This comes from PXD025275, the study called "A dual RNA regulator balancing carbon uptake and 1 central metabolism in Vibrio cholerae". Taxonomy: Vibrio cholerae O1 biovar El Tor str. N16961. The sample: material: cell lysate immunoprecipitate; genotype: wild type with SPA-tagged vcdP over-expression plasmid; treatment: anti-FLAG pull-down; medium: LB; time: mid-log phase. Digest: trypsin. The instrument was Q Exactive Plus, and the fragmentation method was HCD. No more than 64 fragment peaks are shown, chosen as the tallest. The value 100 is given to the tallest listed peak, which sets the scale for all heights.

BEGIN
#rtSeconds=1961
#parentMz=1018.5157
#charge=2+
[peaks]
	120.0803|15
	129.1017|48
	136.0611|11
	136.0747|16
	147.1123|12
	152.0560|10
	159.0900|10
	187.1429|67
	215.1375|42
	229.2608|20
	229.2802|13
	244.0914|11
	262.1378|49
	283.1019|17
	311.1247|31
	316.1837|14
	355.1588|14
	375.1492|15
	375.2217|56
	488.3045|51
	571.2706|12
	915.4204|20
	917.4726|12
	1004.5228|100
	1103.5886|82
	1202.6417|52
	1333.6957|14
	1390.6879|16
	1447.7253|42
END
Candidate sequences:
#1 TITSGEGGMVVSNSDIIIDK	99%
Molecular formula: C85H146N22O33S
Precursor mass error: +1.2 ppm
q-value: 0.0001
Organism: Vibrio cholerae
Observed mass: 2035.017 Da
Residues the ladder does not order: T1-I2, S4-E6, S12-I16
Ion assignments: 147.1123 y1; 262.1378 y2; 375.2217 y3; 488.3045 y4; 1004.5228 y9; 1103.5886 y10; 1202.6417 y11; 1333.6957 y12; 1447.7253 y14; 215.1375 b2; 316.1837 b3; 129.1017 y1-H2O; 571.2706 b6-H2O; 915.4204 b10-H2O; 187.1429 a2; 244.0914 int. GEG; 375.1492 int. TSGE